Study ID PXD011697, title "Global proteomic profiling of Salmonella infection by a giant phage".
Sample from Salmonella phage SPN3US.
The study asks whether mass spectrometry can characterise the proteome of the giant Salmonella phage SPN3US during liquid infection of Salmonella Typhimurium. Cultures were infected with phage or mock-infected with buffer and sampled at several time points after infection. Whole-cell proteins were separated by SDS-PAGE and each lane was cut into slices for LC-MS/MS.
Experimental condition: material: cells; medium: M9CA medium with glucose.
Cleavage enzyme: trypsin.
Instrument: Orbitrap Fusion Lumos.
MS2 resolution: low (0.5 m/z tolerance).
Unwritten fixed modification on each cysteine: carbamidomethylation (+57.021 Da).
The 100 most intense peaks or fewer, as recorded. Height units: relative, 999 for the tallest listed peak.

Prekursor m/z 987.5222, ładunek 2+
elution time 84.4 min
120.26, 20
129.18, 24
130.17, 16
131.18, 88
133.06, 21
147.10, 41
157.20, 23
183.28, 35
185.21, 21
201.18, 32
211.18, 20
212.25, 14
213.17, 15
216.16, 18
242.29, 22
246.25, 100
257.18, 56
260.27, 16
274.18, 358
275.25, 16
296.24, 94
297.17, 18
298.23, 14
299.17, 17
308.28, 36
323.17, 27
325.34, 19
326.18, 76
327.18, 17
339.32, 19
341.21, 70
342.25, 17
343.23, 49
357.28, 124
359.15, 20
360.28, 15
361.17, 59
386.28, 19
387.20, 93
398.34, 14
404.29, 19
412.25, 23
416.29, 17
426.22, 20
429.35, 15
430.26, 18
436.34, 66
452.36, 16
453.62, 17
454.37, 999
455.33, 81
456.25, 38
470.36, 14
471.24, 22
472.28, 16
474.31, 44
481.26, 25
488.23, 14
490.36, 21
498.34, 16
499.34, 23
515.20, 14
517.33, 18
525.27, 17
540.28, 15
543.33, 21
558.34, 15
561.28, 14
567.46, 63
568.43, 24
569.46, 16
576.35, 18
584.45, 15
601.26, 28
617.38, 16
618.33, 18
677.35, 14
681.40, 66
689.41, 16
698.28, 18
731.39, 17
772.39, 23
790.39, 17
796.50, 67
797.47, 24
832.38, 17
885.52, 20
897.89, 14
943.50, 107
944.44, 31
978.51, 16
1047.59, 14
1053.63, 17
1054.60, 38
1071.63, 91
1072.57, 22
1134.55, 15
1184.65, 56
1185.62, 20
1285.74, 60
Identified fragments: 147.10 y1, 357.28 y3, 454.37 y4, 567.46 y5, 681.40 y6, 796.50 y7, 943.50 y8, 1071.63 y9, 1184.65 y10, 1285.74 y11, 274.18 b2, 387.20 b3, 474.31 b4, 129.18 y1-18, 242.29 y2-18, 436.34 y4-18, 1054.60 y9-17, 543.33 b5-18, 772.39 b7-18, 246.25 a2, 359.15 a3, 455.33 y4+i, 568.43 y5+i, 797.47 y7+i, 944.44 y8+i, 1072.57 y9+i, 1185.62 y10+i
Match: LCLSSQTLQFDNLPPLK, 99%
Modifications: only the fixed ones
Chemical formula: C88H144N22O27S
Calculated mass: 1973.0292 Da
Precursor error: +0.3 ppm
Explained intensity: 61%
Taxon: Salmonella phage
Neutral mass: 1973.030 Da